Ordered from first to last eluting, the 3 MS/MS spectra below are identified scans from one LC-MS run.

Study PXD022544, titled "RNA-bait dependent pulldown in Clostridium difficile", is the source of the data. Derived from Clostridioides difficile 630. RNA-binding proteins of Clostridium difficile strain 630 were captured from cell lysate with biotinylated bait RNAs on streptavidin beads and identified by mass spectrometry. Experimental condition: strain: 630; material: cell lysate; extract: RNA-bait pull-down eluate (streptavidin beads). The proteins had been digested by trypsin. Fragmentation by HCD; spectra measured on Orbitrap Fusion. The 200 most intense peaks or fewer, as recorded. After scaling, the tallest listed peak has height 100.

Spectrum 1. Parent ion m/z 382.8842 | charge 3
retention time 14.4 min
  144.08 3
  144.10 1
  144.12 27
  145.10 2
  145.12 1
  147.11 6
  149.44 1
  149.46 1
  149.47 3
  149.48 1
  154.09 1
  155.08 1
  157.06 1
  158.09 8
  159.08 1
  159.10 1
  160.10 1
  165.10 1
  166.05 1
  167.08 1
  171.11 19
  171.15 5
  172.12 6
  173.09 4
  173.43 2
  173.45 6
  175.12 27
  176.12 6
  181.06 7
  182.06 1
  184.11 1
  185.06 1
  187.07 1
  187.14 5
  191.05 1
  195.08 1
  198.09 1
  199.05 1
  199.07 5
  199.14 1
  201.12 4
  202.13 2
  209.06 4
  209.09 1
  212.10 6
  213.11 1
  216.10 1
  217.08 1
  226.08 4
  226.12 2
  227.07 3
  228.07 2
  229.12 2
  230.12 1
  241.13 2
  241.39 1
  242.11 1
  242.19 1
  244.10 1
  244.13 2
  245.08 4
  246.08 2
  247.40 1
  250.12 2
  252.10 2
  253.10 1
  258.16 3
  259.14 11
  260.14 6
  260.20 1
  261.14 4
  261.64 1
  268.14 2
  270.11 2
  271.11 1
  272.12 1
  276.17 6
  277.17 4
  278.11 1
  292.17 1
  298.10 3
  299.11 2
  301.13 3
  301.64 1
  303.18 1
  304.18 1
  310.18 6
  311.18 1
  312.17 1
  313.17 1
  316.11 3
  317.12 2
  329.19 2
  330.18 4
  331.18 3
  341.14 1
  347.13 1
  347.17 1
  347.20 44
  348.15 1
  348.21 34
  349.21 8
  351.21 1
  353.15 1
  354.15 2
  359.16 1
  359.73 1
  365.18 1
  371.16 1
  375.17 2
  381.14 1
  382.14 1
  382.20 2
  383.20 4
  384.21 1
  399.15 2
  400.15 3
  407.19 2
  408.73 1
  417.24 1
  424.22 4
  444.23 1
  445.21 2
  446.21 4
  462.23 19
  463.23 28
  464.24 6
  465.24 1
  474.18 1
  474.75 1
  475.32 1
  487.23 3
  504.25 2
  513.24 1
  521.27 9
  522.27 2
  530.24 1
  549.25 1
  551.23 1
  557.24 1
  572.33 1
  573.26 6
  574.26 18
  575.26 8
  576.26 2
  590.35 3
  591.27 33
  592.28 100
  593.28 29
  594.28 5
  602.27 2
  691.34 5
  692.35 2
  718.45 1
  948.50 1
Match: VVDDKDKSLK, probability 90%
Ions assigned:
147.11,y1
260.20,y2
475.32,y4
590.35,y5
718.45,y6
359.73,y6^2
417.24,y7^2
948.50,y8
474.75,y8^2
199.14,b2
444.23,b8^2
242.19,y2-18
351.21,y6-17^2
408.73,y7-17^2
171.15,a2

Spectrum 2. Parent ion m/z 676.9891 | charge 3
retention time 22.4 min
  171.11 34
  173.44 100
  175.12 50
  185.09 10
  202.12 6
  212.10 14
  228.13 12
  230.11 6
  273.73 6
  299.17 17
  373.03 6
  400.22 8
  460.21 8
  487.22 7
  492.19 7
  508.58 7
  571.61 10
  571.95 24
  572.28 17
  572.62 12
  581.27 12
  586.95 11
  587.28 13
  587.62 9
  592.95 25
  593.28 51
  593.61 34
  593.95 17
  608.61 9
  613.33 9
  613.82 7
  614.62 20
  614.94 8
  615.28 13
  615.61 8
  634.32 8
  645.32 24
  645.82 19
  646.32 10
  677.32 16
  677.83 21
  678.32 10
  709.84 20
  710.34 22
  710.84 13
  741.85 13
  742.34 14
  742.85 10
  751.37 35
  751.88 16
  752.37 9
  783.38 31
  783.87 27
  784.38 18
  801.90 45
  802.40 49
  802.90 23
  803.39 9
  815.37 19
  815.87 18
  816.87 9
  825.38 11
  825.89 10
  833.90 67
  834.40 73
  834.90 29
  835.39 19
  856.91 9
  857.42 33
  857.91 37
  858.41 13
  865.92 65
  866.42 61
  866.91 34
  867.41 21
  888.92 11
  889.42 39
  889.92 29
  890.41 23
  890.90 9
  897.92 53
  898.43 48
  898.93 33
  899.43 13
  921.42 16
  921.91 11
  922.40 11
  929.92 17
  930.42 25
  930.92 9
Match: AVQTFEKLERM(ox)ENM(ox)DR, probability 90%
Ions assigned:
175.12,y1
741.85,y11^2
815.37,y12^2
929.92,y14^2
171.11,b2
299.17,b3
400.22,b4
487.22,y4-64
709.84,y11-64^2
897.92,y14-64^2
921.42,y14-17^2
710.34,y11-64^2+i
710.84,y11-64^2+2i
815.87,y12^2+i
898.43,y14-64^2+i
898.93,y14-64^2+2i
899.43,y14-64^2+3i
921.91,y14-17^2+i
930.42,y14^2+i
930.92,y14^2+2i

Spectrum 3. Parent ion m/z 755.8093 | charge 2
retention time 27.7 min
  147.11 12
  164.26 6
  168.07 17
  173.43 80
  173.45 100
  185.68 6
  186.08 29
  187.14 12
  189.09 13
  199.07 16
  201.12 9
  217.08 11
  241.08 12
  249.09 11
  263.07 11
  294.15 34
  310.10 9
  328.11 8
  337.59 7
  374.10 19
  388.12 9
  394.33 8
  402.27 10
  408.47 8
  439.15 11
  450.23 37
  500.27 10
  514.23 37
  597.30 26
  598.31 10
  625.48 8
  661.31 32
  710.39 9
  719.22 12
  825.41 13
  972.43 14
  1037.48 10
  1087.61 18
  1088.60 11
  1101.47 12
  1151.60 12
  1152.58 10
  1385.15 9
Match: ESEEM(ox)DLFGYM(ox)K, probability 90%
Ions assigned:
147.11,y1
294.15,y2
514.23,y4
217.08,b2
450.23,y4-64
597.30,y5-64
710.39,y6-64
825.41,y7-64
199.07,b2-18
328.11,b3-18
719.22,b6-18
189.09,a2
598.31,y5-64+i